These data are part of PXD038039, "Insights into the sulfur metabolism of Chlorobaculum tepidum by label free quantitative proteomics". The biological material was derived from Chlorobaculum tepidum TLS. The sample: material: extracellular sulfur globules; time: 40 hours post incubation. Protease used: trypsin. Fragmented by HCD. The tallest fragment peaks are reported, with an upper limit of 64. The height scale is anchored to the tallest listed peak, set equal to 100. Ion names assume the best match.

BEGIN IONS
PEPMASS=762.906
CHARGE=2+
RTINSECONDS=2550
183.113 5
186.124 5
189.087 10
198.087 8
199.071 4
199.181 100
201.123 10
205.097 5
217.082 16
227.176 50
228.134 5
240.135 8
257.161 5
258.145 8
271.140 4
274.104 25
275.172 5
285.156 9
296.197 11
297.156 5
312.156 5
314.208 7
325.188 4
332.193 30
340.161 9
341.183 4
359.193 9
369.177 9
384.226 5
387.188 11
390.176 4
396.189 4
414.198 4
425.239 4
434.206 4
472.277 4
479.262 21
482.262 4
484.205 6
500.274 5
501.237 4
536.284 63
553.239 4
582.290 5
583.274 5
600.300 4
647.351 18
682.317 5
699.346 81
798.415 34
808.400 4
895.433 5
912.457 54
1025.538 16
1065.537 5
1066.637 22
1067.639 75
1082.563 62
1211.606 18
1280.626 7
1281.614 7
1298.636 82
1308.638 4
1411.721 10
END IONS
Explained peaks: 275.17: y2 +QK | 332.19: y3 +G | 479.26: y4 +F | 536.28: y5 +G | 699.35: y6 +Y | 798.42: y7 +V | 912.46: y8 +N | 1025.54: y9 +L | 1082.56: y10 +G | 1211.61: y11 +E | 1298.64: y12 +S | 1411.72: y13 +L | 227.18: b2 +IL | 314.21: b3 +S | 500.27: b5 +EG | 257.16: y2-18 | 258.15: y2-17 | 682.32: y6-17 | 895.43: y8-17 | 1065.54: y10-17 | 1280.63: y12-18 | 1281.61: y12-17 | 296.20: b3-18 | 425.24: b4-18 | 482.26: b5-18 | 199.18: a2 | 472.28: a5 | 183.11: int. LS-18 | 189.09: int. SE-28 | 199.07: int. SE-18 | 201.12: int. LS | 205.10: int. GF | 217.08: int. SE | 228.13: int. LN | 274.10: int. SEG | 285.16: int. GLN | 384.23: int. GLNV | 387.19: int. LSEG | 390.18: int. GFGQ | 414.20: int. EGLN | 434.21: int. NVYG
Possible sequences:
#1 ILSEGLNVYGFGQK [0.99]
Elemental formula: C70H109N17O21
Monoisotopic mass: 1523.7984 Da
Share of listed intensity explained: 79%
Bond coverage: 12 of 13
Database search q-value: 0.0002
Protein: HTH OST-type domain-containing protein (CT0467, Q8KF64)
Observed mass: 1523.797 Da
Order not shown by the fragments: Q13-K14